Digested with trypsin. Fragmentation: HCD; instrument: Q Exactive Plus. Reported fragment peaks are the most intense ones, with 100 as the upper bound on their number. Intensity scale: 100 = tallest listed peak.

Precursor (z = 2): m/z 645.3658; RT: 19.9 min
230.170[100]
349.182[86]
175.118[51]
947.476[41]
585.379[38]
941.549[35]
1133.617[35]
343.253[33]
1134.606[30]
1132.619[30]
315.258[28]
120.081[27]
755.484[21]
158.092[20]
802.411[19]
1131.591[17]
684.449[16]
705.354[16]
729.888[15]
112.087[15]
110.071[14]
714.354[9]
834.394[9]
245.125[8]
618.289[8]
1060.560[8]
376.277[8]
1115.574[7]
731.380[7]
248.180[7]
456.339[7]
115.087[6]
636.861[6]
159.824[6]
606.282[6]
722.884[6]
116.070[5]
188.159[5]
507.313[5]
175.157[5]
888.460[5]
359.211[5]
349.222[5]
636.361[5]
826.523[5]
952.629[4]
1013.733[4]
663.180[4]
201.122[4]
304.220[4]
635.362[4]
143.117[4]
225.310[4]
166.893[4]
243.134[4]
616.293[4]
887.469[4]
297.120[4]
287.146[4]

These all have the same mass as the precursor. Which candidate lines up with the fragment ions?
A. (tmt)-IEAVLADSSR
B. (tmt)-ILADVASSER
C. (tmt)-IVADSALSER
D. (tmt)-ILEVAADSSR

D, sequence (tmt)-ILEVAADSSR. Number of matched b and y ions: 7 for A, 5 for B, 3 for C and 13 for D.

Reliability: 99%
Fragment matches:
immonium R-17	112.087
y1-17	158.092
y1	175.118
intact tag	230.170
internal-LE	243.134
y2-17	245.125
a1	315.258
b1	343.253
y3	349.182
b2	456.339
b3	585.379
y6	606.282
p-18(2+)	636.361
p-18(2+) 13C	636.861
b4	684.449
y7	705.354
b5	755.484
b6	826.523
y8	834.394
b7	941.549
y9	947.476
Another precursor seems to contribute: (tmt)-EDGSLALFRPEQNAR (3+), giving b4 618.289, y6 714.354, b5 731.380, b6 802.411